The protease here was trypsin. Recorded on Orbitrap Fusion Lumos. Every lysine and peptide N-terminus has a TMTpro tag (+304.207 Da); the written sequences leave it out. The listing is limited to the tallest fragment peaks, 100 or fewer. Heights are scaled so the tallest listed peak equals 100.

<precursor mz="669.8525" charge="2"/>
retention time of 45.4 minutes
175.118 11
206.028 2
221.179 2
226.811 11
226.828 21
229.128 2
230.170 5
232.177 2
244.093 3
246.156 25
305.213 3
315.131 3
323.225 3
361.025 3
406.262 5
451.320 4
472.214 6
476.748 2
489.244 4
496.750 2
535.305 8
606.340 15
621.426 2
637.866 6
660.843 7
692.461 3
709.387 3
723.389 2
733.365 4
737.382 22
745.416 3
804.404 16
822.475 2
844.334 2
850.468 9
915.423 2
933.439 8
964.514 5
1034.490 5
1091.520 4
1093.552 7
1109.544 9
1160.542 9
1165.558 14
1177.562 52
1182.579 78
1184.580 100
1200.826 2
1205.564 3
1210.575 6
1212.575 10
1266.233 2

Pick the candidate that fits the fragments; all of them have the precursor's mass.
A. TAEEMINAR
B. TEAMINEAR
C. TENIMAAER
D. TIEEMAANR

Candidate B. How many b and y ions does each candidate match? 7 for A, 13 for B, 6 for C and 3 for D.

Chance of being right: 0.99
Interpreted peaks: 175.118 (y1), 229.128 (y2-NH3), 246.156 (y2), 305.213 (intact tag), 315.131 (internal NEA), 406.262 (b1), 472.214 (y4-NH3), 489.244 (y4), 535.305 (b2), 606.340 (b3), 660.843 (prec-H2O 2+), 709.387 (a4), 733.365 (y6), 737.382 (b4), 804.404 (y7), 822.475 (a5), 850.468 (b5), 933.439 (y8), 964.514 (b6), 1093.552 (b7)